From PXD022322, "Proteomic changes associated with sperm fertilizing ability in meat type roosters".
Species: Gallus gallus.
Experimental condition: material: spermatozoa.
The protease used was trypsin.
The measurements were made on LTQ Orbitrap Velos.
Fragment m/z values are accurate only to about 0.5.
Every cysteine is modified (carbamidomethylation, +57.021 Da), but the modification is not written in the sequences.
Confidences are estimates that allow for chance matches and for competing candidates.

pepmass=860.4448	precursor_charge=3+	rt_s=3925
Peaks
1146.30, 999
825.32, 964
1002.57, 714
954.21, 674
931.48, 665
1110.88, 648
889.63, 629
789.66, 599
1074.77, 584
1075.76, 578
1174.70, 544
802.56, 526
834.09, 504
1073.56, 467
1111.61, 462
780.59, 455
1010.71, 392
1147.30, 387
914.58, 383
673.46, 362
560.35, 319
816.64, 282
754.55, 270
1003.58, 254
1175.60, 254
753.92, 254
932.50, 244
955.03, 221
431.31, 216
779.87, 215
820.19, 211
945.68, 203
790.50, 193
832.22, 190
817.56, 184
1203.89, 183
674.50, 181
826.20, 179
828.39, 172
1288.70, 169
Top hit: TAEPHPKLPGTIYTAAEEIEAAGGR
Assignment confidence: 90%
Molecular formula: C113H179N31O38; Backbone bonds with an ion: 9 of 24; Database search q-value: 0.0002; Protein match: Hydroxysteroid dehydrogenase-like protein 2 (HSDL2, A0A8V0XTZ1); Position in protein: 71-95; Taxon: Gallus gallus; Order not fixed by the main ion series: T1-T14, G23-R25
Fragment ions: 1146.30 b(22)²⁺, 825.32 b(16)²⁺, 1002.57 y(10), 954.21 b(18)²⁺, 931.48 y(9), 1110.88 b(21)²⁺, 889.63 b(17)²⁺, 789.66 b(15)²⁺, 1174.70 b(23)²⁺ or y(12), 802.56 y(8), 1073.56 y(11), 780.59 b(15)-H2O²⁺, 1010.71 b(19)²⁺, 673.46 y(7), 560.35 y(6), 1003.58 y(10) 13C, 753.92 b(14)²⁺, 932.50 y(9) 13C, 431.31 y(5), 674.50 y(7) 13C